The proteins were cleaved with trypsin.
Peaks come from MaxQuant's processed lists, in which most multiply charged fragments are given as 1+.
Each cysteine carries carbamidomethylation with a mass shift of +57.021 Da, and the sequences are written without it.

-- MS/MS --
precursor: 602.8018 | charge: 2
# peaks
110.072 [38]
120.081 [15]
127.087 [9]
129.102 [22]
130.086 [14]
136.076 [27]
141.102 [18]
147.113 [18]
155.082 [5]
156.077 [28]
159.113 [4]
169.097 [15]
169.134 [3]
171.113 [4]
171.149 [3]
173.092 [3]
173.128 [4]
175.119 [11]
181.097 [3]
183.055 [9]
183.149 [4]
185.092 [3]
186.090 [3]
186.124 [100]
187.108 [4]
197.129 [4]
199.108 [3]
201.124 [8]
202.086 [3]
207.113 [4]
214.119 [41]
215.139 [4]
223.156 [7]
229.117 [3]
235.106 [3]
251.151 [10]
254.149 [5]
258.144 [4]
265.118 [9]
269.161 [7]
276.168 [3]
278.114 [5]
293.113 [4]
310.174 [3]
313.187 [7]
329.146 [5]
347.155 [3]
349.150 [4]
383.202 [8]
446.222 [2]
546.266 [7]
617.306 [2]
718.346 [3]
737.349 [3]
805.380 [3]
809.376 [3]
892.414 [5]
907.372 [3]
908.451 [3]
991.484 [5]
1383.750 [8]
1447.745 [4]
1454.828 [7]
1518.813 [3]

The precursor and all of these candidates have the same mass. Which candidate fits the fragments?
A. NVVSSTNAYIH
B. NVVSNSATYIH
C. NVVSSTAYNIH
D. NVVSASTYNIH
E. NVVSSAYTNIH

C - NVVSSTAYNIH.

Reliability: secure
Peaks accounted for: {"immonium H": 110.072, "immonium Y": 136.076, "internal TA-H2O": 155.082, "y1": 156.077, "internal VS-CO": 159.113, "internal VS-H2O": 169.097, "internal TA": 173.092, "a2": 186.124, "internal VS": 187.108, "internal AY-CO": 207.113, "b2": 214.119, "internal AY": 235.106, "y2-H2O": 251.151, "y2": 269.161, "internal YN": 278.114, "b3": 313.187, "internal SSTA": 347.155, "internal AYN": 349.150, "y3": 383.202, "y4": 546.266, "y5": 617.306, "y6": 718.346, "y7": 805.380, "y8": 892.414, "y9": 991.484}